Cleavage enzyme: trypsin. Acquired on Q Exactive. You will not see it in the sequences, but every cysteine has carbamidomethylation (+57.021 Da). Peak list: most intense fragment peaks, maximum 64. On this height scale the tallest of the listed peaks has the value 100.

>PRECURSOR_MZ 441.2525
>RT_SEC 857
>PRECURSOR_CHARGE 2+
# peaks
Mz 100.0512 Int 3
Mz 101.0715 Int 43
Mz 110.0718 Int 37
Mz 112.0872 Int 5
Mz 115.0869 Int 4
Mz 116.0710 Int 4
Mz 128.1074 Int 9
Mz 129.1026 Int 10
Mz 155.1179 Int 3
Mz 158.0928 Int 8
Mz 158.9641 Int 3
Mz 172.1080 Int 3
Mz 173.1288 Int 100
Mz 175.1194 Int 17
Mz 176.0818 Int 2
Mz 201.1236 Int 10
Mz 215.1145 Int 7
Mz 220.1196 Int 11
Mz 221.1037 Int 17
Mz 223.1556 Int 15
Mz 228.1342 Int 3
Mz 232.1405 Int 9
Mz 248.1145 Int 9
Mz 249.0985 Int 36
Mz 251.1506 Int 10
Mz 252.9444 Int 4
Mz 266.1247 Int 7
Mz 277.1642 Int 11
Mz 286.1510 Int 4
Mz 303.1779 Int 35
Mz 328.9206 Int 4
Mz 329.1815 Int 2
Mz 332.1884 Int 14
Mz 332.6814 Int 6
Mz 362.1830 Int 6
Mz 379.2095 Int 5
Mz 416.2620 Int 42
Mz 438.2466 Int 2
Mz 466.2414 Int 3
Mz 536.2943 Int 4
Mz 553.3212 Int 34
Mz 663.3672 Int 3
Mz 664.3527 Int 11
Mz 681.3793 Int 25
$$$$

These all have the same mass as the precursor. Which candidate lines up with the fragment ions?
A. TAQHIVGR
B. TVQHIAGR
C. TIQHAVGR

Candidate B. A count of matched b and y ions gives 2 for A, 10 for B and 2 for C.

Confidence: 99%
Fragment ions: a2+ at 173.1288, imm Q at 101.0715, y4+ at 416.2620, imm H at 110.0718, y3+ at 303.1779, y5+ at 553.3212, y6+ at 681.3793, y1+ at 175.1194, internal HI-CO at 223.1556, y5++ at 277.1642, y6-NH3+ at 664.3527, b2+ at 201.1236, internal HI at 251.1506, y2+ at 232.1405, y1-NH3+ at 158.0928, y2-NH3+ at 215.1145, internal QH at 266.1247, y6-NH3++ at 332.6814, imm R-NH3 at 112.0872, internal QHI at 379.2095, y3-NH3+ at 286.1510, y5-NH3+ at 536.2943, internal VQ at 228.1342, b4+ at 466.2414, b3+ at 329.1815, a4+ at 438.2466